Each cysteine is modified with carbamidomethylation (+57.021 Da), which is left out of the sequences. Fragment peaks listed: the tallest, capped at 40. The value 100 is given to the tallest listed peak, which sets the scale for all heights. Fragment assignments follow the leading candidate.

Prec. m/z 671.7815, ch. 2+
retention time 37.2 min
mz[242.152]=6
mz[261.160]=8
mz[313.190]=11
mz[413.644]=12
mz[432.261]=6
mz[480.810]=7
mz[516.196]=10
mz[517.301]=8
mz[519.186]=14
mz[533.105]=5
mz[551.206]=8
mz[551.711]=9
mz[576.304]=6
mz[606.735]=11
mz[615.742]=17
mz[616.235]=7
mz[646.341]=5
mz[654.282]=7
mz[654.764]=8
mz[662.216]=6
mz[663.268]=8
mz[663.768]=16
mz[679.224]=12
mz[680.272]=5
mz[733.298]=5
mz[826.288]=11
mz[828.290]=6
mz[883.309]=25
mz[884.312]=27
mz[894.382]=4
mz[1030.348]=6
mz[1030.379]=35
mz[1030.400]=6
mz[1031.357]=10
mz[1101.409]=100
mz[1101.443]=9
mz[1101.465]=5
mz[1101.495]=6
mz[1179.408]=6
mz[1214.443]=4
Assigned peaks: 519.186 = y_3, 679.224 = y_4, 826.288 = y_5, 413.644 = y_5^2, 883.309 = y_6, 1030.379 = y_7, 1101.409 = y_8, 551.206 = y_8^2, 242.152 = b_2, 313.190 = b_3, 606.735 = y_9-17^2, 646.341 = b_6-18, 1179.408 = b_9-17, 663.268 = prec-17^2, 551.711 = y_8^2 isotope, 884.312 = y_6 isotope
Peptide candidates: {"LQAFGFCEY(+79.97)K": "firm, 99%"}
Mods: phosphorylation on Y9 | Molecular formula: C59H84N13O19PS | Precursor mass error: +1.5 ppm | Explained intensity: 62% | Cleavages seen: 6 of 9 | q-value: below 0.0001 | Taxon: Homo sapiens | Stretches of unproven order: L1-Q2, E8-K10

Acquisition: Taxonomy: Homo sapiens. Conditions of this sample: strain: HEK293T; material: cell lysate; extract: TiO2 phosphopeptide enrichment. The sample was digested using trypsin.